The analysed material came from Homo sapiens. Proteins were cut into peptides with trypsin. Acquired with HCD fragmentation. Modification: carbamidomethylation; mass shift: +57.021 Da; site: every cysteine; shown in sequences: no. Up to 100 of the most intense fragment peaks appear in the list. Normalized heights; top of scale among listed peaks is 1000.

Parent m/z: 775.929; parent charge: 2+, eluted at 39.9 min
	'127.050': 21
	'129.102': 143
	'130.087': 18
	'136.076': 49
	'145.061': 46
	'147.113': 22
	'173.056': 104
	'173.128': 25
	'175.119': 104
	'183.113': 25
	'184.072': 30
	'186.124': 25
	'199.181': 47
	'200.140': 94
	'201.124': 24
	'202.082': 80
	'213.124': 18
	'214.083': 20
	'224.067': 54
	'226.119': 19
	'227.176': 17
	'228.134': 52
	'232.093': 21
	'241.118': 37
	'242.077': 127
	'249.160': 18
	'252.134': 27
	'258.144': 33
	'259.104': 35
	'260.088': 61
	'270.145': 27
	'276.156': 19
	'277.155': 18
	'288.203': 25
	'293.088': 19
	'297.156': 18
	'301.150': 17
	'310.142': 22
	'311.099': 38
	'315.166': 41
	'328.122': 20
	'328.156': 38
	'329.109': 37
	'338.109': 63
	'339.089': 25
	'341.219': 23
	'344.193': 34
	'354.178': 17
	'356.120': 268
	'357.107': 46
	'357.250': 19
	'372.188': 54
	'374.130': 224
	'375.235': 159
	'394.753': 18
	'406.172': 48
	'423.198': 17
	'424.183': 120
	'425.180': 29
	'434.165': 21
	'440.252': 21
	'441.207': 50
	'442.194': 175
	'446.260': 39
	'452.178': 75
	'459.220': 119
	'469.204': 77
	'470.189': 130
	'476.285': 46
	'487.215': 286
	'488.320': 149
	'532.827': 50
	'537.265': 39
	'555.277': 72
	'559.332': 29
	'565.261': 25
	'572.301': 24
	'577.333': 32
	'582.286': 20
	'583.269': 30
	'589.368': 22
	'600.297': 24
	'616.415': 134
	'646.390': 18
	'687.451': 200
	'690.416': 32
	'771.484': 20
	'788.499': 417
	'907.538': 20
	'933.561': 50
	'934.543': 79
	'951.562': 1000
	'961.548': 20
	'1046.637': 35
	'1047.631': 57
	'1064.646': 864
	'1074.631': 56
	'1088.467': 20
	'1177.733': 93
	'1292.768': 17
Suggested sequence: DGSNIIYTAKISLR - 99%
Molecular formula: C68H115N19O22
Bond coverage: 12 of 13
Protein: DnaJ homolog subfamily B member 4 (DNAJB4, Q9UDY4)
Protein positions: 246-259
Taxon: Homo sapiens
Measured neutral mass: 1549.843 Da
Peaks accounted for: 951.562 y8; 1064.646 y9; 788.499 y7; 487.215 b5; 356.120 b4-H2O; 374.130 b4; 687.451 y6; 375.235 y3; 488.320 y4; 616.415 y5; 470.189 b5-NH3; 242.077 b3-H2O; 459.220 a5; 173.056 b2; 175.119 y1; 200.140 internal AK; 1177.733 y10; 202.082 internal SN; 934.543 y8-NH3; 469.204 b5-H2O; 260.088 b3; 372.188 internal GSNI; 228.134 internal NI; 532.827 y9++; 136.076 Imm-Y; 199.181 internal II-CO; 476.285 y8++; 357.107 b4-NH3; 145.061 a2; 315.166 internal SNI; 1046.637 y9-H2O; 259.104 internal GSN; 184.072 internal SN-H2O; 583.269 b6-NH3; 173.128 internal IS-CO; 183.113 internal IS-H2O; 288.203 y2; 600.297 b6; 201.124 internal IS; 572.301 a6; 341.219 internal NII; 589.368 y10++; 232.093 a3; 582.286 b6-H2O; 249.160 internal IY-CO; 297.156 internal SNI-H2O; 394.753 y7++; 277.155 internal IY; 646.390 y11++; 227.176 internal II